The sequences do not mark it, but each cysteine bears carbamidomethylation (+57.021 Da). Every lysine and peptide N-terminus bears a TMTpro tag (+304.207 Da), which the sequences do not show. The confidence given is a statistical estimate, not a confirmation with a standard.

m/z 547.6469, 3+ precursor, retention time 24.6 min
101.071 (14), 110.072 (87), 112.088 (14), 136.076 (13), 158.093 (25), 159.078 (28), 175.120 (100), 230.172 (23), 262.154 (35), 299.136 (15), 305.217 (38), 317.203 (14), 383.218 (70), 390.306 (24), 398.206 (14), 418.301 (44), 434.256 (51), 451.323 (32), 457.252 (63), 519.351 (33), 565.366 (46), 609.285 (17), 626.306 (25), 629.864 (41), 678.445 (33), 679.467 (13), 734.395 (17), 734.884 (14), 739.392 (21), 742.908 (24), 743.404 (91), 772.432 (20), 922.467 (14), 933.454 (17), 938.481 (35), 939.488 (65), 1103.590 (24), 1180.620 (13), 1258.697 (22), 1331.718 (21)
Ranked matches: {"RAEQLLQDAHR": 0.99}
PTMs: only the fixed ones
Chemical formula: C63[13C]7H118N22[15N]2O21
Calculated monoisotopic mass: 1639.9079 Da
Mass error: +6.7 ppm
Matched intensity: 37%
Bonds covered: 5 of 10
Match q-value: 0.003
From protein: Laminin subunit beta-2 (Lamb2, Q61292)
Order not fixed by the main ion series: A2-L5, Q7-D8, A9-H10
Assignments: 101.071 -> immonium Q, 110.072 -> immonium H, 112.088 -> immonium R-NH3, 158.093 -> y1-NH3, 175.120 -> y1, 305.217 -> tag ion, 383.218 -> y3, 609.285 -> y5-NH3, 626.306 -> y5, 629.864 -> b8(2+), 739.392 -> y6, 772.432 -> b4-NH3, 1180.620 -> y10

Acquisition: The sample was taken from Mus musculus. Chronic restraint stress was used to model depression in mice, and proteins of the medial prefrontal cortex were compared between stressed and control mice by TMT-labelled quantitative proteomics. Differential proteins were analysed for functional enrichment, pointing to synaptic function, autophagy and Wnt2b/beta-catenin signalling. Conditions of this sample: material: medial prefrontal cortex. enzyme=trypsin. MS instrument: Orbitrap Fusion Lumos.